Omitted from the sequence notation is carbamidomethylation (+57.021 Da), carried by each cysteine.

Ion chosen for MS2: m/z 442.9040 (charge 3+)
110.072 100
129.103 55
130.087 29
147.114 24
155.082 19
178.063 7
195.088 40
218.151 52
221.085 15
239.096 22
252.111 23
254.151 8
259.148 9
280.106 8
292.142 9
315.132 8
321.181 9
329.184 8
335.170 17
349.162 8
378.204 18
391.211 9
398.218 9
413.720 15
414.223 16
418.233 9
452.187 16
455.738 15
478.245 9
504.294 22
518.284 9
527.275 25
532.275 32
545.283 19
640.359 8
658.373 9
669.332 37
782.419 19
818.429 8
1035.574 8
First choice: PGHGPVIHNAEAK 99%
Modified residues: none; Chemical formula: C58H91N19O17; Calculated monoisotopic mass: 1325.6840 Da; Backbone bonds with an ion: 9 of 12; Precursor neutral mass: 1325.690 Da; Residues the ladder does not order: P1-G2, P5-V6, A10-E11
What each peak is: H immonium = 110.072 | y1-H2O = 129.103 | y2 = 218.151 | internal GH = 195.088 | y6 = 669.332 | y5 = 532.275 | y1-NH3 = 130.087 | b6-H2O = 527.275 | y1 = 147.114 | internal HN = 252.111 | b6 = 545.283 | b2 = 155.082 | y7 = 782.419 | y6++ = 335.170 | internal HNAE = 452.187 | internal HGPV = 391.211 | b3 = 292.142 | y10++ = 518.284 | b7 = 658.373 | y4 = 418.233 | b8++ = 398.218 | b7-H2O = 640.359 | b4 = 349.162 | internal NAE = 315.132 | internal GPV = 254.151 | y3-H2O = 329.184 | y10 = 1035.574

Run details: Sampled organism(s): Homo sapiens. These are HCD spectra.